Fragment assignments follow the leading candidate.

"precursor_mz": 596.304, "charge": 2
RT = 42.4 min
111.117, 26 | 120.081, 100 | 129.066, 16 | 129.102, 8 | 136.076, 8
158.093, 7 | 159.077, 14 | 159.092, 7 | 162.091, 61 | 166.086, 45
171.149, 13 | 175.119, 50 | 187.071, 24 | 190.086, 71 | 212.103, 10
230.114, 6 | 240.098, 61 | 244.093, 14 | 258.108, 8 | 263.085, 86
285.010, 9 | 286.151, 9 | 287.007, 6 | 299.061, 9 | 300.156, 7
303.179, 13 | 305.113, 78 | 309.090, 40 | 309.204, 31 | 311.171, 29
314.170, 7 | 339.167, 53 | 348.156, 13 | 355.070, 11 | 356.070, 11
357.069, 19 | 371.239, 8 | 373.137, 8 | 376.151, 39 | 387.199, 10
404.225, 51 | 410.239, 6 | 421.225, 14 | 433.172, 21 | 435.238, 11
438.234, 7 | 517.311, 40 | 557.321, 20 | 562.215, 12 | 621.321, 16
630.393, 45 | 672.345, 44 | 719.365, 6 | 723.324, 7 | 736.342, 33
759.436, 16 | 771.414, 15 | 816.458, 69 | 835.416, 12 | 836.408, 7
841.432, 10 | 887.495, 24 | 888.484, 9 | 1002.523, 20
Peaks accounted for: 120.08 F immonium, 129.07 int. AG, 158.09 y1-NH3, 159.08 int. DA-CO, 162.09 a1, 175.12 y1, 187.07 int. DA, 190.09 b1, 212.10 int. TQ-H2O, 230.11 int. TQ, 240.10 int. AGE-H2O, 244.09 int. DAG, 258.11 int. AGE, 286.15 y2-NH3, 300.16 int. GEL, 303.18 y2, 305.11 b2, 348.16 a3, 373.14 int. DAGE, 376.15 b3, 387.20 y3-NH3, 404.23 y3, 433.17 b4, 517.31 y4, 562.22 b5, 630.39 y5, 759.44 y6, 816.46 y7, 887.50 y8, 1002.52 y9
Best candidate: (+42.01)-FDAGELITQR, 99%
PTMs: acetylation on the N-terminus
Elemental formula: C52H82N14O18
Monoisotopic mass: 1190.5932 Da
Share of listed intensity explained: 59%
Cleavages seen: 9 of 9
Species: Homo sapiens
Order not fixed by the main ion series: none

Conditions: Organism(s): Homo sapiens. Conditions of this sample: run type: fraction series; material: post-mortem brain tissue; clinical group: dementia; fraction: ERLIC fraction 09. Cleavage enzyme: trypsin. Fragmentation type: HCD.